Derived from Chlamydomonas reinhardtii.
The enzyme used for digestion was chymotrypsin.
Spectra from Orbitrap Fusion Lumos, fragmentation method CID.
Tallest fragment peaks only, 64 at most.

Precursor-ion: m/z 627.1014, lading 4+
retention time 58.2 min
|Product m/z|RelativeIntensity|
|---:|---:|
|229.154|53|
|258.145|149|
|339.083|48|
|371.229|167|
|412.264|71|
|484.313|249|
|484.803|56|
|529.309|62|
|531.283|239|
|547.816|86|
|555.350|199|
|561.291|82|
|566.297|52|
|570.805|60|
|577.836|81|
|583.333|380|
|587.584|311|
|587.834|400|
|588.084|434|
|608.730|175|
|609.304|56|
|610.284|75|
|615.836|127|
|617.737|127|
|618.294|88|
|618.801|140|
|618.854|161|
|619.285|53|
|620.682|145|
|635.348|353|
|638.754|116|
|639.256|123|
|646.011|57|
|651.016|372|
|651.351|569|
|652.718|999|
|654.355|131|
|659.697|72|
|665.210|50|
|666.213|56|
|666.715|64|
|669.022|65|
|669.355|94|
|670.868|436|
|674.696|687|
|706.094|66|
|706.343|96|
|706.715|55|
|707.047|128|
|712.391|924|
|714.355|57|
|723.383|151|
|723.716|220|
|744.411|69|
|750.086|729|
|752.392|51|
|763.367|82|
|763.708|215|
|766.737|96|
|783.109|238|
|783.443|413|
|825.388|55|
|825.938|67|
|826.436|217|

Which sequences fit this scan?
SAVILAPAEKNAADADIGLRPGSRL, 99%

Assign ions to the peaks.
258.145 [b3]; 371.229 [b4]; 484.313 [b5]; 484.803 [y9^2]; 529.309 [y5]; 547.816 [b11^2]; 555.350 [b6]; 577.836 [y11^2]; 583.333 [b12^2]; 587.584 [y23^4]; 587.834 [y23^4+i]; 588.084 [y23^4+2i]; 618.854 [b13^2]; 635.348 [y12^2]; 651.016 [y19^3]; 651.351 [y19^3+i]; 659.697 [b20^3]; 670.868 [y13^2]; 674.696 [y20^3]; 712.391 [y21^3]; 750.086 [y22^3]; 783.109 [y23^3]; 783.443 [y23^3+i]; 825.938 [b17^2]